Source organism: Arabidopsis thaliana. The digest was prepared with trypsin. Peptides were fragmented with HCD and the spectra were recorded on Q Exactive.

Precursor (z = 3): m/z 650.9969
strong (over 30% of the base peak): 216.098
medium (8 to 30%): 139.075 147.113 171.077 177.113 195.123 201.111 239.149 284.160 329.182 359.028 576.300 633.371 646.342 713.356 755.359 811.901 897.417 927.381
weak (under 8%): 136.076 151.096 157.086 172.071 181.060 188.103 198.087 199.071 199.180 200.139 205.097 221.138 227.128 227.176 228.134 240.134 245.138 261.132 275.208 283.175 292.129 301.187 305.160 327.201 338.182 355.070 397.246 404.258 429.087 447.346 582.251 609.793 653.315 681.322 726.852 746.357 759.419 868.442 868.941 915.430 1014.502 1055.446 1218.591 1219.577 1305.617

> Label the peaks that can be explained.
[(147.113, "y1"), (275.208, "y2"), (576.300, "y5"), (713.356, "y6"), (915.430, "y7"), (1014.502, "y8"), (1218.591, "y10"), (609.793, "y10^2"), (1305.617, "y11"), (653.315, "y11^2"), (726.852, "y12^2"), (755.359, "y13^2"), (811.901, "y14^2"), (868.442, "y15^2"), (216.098, "b2"), (329.182, "b3"), (897.417, "y7-H2O"), (746.357, "y13-H2O^2"), (198.087, "b2-H2O"), (199.071, "b2-NH3"), (188.103, "a2"), (301.187, "a3"), (199.180, "internal IL-CO"), (200.139, "internal NI-CO"), (205.097, "internal GF"), (227.176, "internal IL"), (228.134, "internal NI"), (292.129, "internal GFS"), (868.941, "y15^2 M+1")]

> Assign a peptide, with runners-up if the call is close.
TNILGFSGFVW[Oxidation]HGDEKK (0.90)

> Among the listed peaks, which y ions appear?
y1, y2, y5, y6, y7, y8, y10, y11, y12, y13, y14 and y15.

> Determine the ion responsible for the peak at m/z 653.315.
The peak at m/z 653.315 is y11^2: the last 11 residues (SGFVWHGDEKK), charge 2+.